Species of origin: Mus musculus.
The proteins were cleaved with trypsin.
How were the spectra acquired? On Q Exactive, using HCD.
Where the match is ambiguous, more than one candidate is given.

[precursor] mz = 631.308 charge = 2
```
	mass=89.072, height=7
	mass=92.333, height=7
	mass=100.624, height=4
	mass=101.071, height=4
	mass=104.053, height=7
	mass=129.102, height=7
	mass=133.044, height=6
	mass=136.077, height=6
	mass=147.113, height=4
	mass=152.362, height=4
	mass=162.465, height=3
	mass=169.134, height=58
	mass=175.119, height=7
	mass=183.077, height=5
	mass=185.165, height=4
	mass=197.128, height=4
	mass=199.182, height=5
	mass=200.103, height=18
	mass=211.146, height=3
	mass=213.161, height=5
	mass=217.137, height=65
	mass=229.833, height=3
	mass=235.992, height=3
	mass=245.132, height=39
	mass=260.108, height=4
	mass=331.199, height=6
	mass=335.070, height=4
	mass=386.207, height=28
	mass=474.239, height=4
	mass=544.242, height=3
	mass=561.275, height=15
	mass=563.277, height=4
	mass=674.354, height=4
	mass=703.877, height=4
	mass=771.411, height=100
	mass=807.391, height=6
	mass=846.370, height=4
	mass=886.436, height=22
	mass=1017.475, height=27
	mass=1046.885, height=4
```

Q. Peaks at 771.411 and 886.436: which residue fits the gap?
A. They sit 115.025 apart, and that matches aspartate (D) (residue mass 115.027).

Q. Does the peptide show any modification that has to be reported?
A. No, none.

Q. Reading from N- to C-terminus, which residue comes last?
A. R, that is, arginine.

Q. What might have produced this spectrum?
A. LMMDPLSGQNR (prob. 99%)

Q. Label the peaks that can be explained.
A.
101.07,imm Q
104.05,imm M
175.12,y1
211.15,int. PL
217.14,a2
245.13,b2
386.21,y7^2+
474.24,y4
544.24,y5-NH3
561.28,y5
674.35,y6
771.41,y7
886.44,y8
1017.48,y9